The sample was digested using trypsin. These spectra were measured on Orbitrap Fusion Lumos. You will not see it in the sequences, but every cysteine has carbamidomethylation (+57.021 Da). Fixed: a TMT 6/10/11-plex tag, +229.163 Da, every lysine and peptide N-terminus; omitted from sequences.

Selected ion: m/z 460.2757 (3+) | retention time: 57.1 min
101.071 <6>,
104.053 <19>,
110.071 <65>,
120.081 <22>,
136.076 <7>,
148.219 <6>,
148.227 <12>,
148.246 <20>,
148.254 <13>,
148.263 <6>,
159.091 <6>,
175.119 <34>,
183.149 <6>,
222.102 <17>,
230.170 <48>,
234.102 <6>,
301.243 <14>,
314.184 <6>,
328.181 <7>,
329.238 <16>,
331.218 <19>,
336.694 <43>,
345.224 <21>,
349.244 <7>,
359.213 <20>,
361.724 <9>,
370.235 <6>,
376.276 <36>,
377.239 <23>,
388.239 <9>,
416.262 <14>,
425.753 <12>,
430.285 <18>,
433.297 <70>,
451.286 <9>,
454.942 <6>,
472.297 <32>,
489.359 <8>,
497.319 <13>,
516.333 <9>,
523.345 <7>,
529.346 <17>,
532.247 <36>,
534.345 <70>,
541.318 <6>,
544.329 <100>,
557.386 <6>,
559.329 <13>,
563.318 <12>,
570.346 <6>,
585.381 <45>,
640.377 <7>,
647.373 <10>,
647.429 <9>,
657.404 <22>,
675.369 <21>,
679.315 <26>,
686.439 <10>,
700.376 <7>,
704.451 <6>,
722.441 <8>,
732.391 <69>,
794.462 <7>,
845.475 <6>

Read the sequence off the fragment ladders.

For precursor m/z 460.2757 and charge 3+: neutral mass 1377.805 Da.

Beginning at water plus a proton (19.018), read the y ions from the C-terminus:
y1 376.276: +357.258 = K(+229.16)
y2 433.297: +57.021 = G
y3 534.345: +101.048 = T
y4 647.429: +113.084 = L/I
y5 704.451: +57.022 = G
Last y ion to whole peptide (MH+): 674.36 = an unread stretch

b ladder (N-terminus first), start = proton (1.007):
b1 331.218: +330.211 = T with the terminal +229.16
b2 430.285: +99.067 = V
b3 544.329: +114.044 = N
b4 675.369: +131.040 = M
b5 732.391: +57.022 = G
b6 845.475: +113.084 = L/I
Spacing between the final b ion and MH+ minus water: 515.33 = an unread stretch

Spectrum assigned to TVNMGLTGK (calc. 1377.806 Da). The steps do not tell L from I, so the letters chosen there are not shown by the ladders.

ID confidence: high
Annotated peaks: Imm-M at 104.053, intact tag at 230.170, b1 at 331.218, y1 at 376.276, b2 at 430.285, y2 at 433.297, a3 at 516.333, y3 at 534.345, b3 at 544.329, a4 at 647.373, y4 at 647.429, b4 at 675.369, y5-H2O at 686.439, y5 at 704.451, b5 at 732.391, b6 at 845.475
Probable co-eluting peptide: ELLHQIIQR/3 at m/z 460.28, with y1 at 175.119, y3 at 416.262, b2 at 472.297, y4 at 529.346, b3 at 585.381, y5 at 657.404, b4 at 722.441, y6 at 794.462